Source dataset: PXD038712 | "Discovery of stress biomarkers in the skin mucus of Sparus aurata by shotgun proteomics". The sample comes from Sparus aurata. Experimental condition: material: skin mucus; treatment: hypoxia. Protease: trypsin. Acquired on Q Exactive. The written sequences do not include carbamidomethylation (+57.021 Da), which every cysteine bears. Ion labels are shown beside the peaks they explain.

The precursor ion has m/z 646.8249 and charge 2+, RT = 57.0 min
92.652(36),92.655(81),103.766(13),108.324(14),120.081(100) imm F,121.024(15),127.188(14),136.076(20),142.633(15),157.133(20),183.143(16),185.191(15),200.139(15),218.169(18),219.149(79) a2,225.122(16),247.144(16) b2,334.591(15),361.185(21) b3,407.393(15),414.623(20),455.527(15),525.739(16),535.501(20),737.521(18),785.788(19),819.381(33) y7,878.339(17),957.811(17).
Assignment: FVNLSDNDLQK [0.90]
Modified residues: none; Intensity explained: 34%; Backbone bonds with an ion: 3 of 10; Protein: Lymphocyte cytosolic protein 2 (lcp2a, A0A671TPD9); Taxon: Sparus aurata